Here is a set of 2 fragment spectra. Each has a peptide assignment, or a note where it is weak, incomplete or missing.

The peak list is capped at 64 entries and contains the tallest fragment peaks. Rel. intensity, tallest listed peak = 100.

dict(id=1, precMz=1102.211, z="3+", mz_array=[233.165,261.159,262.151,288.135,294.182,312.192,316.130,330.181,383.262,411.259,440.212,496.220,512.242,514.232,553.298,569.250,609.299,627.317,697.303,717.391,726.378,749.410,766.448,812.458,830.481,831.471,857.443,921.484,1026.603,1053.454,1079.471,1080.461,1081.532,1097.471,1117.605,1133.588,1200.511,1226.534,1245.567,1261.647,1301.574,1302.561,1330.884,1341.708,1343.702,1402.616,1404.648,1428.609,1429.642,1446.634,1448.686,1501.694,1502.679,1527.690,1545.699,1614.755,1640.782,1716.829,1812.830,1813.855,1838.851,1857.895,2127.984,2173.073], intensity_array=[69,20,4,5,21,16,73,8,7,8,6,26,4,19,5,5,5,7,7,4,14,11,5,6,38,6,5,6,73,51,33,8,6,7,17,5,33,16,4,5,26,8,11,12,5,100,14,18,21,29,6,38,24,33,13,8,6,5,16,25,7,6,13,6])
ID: unassigned

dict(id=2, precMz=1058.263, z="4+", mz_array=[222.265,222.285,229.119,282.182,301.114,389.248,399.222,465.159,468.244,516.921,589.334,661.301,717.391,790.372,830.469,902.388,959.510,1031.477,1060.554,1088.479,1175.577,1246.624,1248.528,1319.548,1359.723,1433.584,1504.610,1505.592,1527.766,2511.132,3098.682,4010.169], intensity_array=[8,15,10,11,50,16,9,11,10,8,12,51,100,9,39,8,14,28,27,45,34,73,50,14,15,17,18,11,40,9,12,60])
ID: EGDYIC[Carbamidomethyl]EC[Carbamidomethyl]VHETGSLIAVDLVEVNPALADTEIGAAETIR
Estimated confidence: 0.90
Bonds covered: 10 of 38
Explained peaks: 229.119 -> int(DL), 282.182 -> int(PAL), 389.248 -> y3, 399.222 -> int(IAVD), 465.159 -> b4, 468.244 -> int(PALAD), 589.334 -> y5, 717.391 -> y7, 830.469 -> y8, 959.510 -> y9, 1060.554 -> y10, 1175.577 -> y11, 1246.624 -> y12, 1359.723 -> y13

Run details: The sample derives from Verticillium dahliae JR2. Mycelium grown 72 h in potato dextrose medium; lysate GFP-Trap pull-down, glycine elution, chloroform-methanol precipitation, RapiGest, trypsin digestion, StageTip cleanup; nanoLC on PepMap C18 50 cm column, Q Exactive HF, HCD, label-free quantification. The digestion used trypsin. Acquisition was done on Q Exactive HF. Processing: isotope clusters collapsed and converted to charge 1; other peaks left as measured.